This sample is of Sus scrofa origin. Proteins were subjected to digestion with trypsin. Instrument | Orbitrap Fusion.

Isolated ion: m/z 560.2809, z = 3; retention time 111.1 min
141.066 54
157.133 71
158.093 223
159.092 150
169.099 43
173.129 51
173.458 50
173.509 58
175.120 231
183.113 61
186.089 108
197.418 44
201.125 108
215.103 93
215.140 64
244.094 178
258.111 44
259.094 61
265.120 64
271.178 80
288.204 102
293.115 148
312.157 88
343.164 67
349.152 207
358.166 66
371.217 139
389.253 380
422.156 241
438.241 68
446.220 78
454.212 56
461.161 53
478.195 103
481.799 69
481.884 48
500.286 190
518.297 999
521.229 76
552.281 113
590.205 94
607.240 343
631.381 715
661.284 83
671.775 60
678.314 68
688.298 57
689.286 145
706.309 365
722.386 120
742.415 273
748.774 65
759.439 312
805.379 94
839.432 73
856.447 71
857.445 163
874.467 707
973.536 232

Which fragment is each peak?
158.093 -> a2, 175.120 -> y1, 186.089 -> b2, 215.103 -> int. VD, 215.140 -> int. TL, 244.094 -> int. DQ, 259.094 -> int. EE, 265.120 -> int. YE-28, 271.178 -> y2-17, 288.204 -> y2, 293.115 -> int. YE, 343.164 -> int. VDQ, 349.152 -> b3, 358.166 -> int. EEV, 371.217 -> y6-18^2, 389.253 -> y3, 422.156 -> int. YEE, 478.195 -> b4, 500.286 -> y4-18, 518.297 -> y4, 521.229 -> int. YEEV, 607.240 -> b5, 631.381 -> y5, 678.314 -> a6, 688.298 -> b6-18, 689.286 -> b6-17, 706.309 -> b6, 742.415 -> y6-17, 759.439 -> y6, 805.379 -> b7, 857.445 -> y7-17, 874.467 -> y7, 973.536 -> y8

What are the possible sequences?
NAYEEVVDQLETLR (99%)

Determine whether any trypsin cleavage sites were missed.
Missed sites: 0.

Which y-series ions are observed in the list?
y1, y2, y3, y4, y5, y6, y7 and y8.

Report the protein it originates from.
Myosin-13 (MYH13, A0A4X1SGN4), residues 1485 to 1498 (other genes whose proteins hold it: 4).